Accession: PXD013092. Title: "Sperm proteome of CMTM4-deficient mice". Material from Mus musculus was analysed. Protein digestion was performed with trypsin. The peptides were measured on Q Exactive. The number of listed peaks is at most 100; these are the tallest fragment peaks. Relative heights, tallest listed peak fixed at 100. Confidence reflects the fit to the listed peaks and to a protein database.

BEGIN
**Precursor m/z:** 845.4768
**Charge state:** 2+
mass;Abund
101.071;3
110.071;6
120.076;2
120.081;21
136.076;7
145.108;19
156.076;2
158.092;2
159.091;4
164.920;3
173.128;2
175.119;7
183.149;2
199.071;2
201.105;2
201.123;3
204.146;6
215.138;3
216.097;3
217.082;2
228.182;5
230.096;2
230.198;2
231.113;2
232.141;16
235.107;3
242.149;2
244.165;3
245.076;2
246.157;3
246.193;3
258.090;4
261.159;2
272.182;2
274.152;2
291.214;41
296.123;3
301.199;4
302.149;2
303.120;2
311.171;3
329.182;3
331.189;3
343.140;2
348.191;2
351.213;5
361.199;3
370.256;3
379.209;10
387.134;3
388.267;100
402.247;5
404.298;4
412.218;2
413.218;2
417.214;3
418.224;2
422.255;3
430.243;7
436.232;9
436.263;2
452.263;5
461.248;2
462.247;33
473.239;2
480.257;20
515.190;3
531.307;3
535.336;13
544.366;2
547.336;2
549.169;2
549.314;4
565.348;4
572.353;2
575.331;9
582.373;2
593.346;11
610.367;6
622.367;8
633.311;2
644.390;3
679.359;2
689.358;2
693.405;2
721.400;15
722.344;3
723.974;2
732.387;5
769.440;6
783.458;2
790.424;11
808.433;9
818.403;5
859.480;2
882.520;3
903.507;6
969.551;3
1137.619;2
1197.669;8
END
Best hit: [+144.1021]-SFTLQSLFSFPK[+144.1021]
Conf.: 99%
Mass error: +0.5 ppm; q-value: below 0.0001; Taxon: Mus musculus; Measured neutral mass: 1688.939 Da; Order not shown by the fragments: none
Labelled peaks: imm. Q 101.071; imm. F 120.081; whole tag 145.108; SL-CO internal 173.128; SL internal 201.123; a1+ 204.146; TL internal 215.138; QS internal 216.097; b1+ 232.141; FS internal 235.107; LQ internal 242.149; LF internal 261.159; y1+ 291.214; LQS-H2O internal 311.171; LQS internal 329.182; SLF internal 348.191; a2+ 351.213; b2-H2O+ 361.199; y2-H2O+ 370.256; b2+ 379.209; y2+ 388.267; a3+ 452.263; b3-H2O+ 462.247; b3+ 480.257; y3+ 535.336; y8++ 549.314; a4+ 565.348; b4-H2O+ 575.331; b4+ 593.346; y4+ 622.367; a5+ 693.405; b5+ 721.400; y5+ 769.440; b6-H2O+ 790.424; b6+ 808.433; y6+ 882.520; b7-H2O+ 903.507; y7+ 969.551